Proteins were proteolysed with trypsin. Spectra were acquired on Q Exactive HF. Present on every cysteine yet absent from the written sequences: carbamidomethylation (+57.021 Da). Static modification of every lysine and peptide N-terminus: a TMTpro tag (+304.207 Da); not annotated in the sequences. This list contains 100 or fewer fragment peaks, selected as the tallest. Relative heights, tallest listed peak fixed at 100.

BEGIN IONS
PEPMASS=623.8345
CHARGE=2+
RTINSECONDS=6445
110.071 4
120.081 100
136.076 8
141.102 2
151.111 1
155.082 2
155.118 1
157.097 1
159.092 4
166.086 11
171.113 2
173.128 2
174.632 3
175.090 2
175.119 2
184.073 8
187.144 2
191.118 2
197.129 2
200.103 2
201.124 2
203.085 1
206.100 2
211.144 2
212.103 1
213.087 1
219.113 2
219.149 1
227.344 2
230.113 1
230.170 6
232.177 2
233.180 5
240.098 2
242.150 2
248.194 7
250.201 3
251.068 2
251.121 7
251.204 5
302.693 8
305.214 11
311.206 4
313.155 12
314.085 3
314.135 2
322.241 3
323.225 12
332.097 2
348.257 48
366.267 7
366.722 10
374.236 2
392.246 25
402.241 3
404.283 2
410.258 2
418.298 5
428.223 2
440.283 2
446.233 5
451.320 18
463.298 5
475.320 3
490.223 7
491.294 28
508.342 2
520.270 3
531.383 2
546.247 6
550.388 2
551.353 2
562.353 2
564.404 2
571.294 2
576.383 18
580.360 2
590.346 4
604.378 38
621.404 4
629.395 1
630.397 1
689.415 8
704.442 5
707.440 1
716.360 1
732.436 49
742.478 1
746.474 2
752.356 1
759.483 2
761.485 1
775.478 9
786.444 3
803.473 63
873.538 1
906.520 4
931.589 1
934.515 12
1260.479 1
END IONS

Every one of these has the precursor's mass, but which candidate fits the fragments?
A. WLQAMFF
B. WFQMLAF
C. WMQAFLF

A, sequence WLQAMFF.

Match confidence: 98%
Annotated peaks: 120.081 (immonium F), 159.092 (immonium W), 166.086 (y1), 175.090 (int(AM-CO)), 200.103 (int(QA)), 203.085 (int(AM)), 242.150 (int(LQ)), 305.214 (tag ion), 313.155 (y2), 463.298 (a1), 491.294 (b1), 576.383 (a2), 604.378 (b2), 704.442 (a3), 732.436 (b3), 775.478 (a4), 786.444 (b4-NH3), 803.473 (b4), 906.520 (a5), 934.515 (b5)